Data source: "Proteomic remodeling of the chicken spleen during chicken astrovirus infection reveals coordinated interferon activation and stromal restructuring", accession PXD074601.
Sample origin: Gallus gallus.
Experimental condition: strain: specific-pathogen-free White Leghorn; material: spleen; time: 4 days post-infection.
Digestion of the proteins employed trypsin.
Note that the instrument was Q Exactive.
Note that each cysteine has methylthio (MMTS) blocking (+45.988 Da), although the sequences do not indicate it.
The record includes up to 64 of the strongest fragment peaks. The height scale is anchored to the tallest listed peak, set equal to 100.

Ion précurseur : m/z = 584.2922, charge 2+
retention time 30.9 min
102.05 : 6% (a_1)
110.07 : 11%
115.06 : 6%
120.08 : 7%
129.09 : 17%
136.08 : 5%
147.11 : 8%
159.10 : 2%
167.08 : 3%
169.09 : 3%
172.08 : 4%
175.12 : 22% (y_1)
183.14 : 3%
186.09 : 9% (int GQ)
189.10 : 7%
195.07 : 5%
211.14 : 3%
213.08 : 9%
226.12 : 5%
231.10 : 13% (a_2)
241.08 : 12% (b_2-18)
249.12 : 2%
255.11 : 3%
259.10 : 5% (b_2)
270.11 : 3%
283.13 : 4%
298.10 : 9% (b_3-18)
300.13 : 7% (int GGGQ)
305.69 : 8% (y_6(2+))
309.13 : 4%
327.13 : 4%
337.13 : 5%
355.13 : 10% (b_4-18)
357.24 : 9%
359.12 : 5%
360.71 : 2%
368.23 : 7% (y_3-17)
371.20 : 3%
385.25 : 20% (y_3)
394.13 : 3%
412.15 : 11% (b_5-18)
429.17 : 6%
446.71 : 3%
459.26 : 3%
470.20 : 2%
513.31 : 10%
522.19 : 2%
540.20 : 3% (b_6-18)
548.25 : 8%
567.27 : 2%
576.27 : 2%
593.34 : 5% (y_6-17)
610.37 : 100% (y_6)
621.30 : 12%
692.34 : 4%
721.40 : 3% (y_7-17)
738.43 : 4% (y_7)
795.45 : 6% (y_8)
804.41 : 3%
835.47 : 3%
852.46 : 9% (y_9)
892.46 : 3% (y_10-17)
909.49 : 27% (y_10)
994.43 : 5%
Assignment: EEGGGQPGAPLR
P(correct): 99%
Modifications: none
Calculated monoisotopic mass: 1166.5680 Da
Intensity explained: 59%